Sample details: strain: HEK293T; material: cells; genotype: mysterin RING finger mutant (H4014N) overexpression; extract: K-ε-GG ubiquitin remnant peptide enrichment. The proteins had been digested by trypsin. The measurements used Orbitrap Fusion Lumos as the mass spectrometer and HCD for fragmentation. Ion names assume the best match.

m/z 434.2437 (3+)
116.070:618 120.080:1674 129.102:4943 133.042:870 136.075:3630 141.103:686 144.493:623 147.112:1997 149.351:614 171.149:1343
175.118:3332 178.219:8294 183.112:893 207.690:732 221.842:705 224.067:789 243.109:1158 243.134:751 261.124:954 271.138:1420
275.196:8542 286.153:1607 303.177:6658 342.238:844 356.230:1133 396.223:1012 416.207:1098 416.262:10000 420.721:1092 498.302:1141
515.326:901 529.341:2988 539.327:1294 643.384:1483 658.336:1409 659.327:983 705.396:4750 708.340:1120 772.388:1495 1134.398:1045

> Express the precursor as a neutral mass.
The m/z less the proton mass (1.00728), all multiplied by 3, is 1299.709 Da.

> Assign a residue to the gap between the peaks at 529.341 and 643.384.
Gap: 114.043 | Match: asparagine (N) | Residue mass: 114.043

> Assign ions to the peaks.
416.262	y3
303.177	y2
175.118	y1
529.341	y4
286.153	y2-NH3
772.388	b6
643.384	y5
658.336	b5
498.302	b4
356.230	b2
133.042	Imm-C(cam)

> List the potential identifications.
LK[GG]AAC[Carbamidomethyl]NLLQR, 99%

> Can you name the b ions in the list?
b2, b4, b5 and b6.

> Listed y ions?
y1, y2, y3, y4 and y5.